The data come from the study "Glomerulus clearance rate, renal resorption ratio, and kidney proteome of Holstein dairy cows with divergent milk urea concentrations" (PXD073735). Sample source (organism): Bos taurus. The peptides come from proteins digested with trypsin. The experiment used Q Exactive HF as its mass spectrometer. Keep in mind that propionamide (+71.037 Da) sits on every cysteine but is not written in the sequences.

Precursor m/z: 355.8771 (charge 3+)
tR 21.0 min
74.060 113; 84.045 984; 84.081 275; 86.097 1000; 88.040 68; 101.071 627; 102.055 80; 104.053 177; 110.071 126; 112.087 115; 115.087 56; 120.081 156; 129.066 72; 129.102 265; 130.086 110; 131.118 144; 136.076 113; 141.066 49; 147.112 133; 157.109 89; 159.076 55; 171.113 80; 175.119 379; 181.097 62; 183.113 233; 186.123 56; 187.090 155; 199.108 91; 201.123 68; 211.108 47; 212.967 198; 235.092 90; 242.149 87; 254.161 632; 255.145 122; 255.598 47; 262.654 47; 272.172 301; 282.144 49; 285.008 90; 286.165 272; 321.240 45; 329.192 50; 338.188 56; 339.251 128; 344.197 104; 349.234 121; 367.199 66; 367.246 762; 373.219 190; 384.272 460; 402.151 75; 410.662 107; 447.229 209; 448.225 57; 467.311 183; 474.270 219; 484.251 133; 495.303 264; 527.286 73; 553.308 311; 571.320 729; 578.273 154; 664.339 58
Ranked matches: {"RPLQPTTPR": "99%"}
Mods: none
Calculated monoisotopic mass: 1064.6091 Da
Precursor mass error: +0.4 ppm
Cleavages seen: 7 of 8
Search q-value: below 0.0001
Source protein: Elongator complex protein 6 (ELP6, A0AAA9SGT2)
Residues: 231-239
Organism: Bos taurus
Neutral mass: 1064.609 Da
Order taken from the database: R1-P2
Assignments: 74.060: imm T, 84.045: imm Q-NH3, 86.097: imm L/I, 101.071: imm Q, 112.087: imm R-NH3, 157.109: y1-H2O, 171.113: internal PT-CO, 175.119: y1, 181.097: internal PT-H2O, 199.108: internal PT, 242.149: internal LQ, 254.161: b2, 255.145: y2-NH3, 272.172: y2, 286.165: y5++, 339.251: a3, 349.234: b3-H2O, 367.246: b3, 373.219: y3, 467.311: a4, 474.270: y4, 495.303: b4, 553.308: y5-H2O, 571.320: y5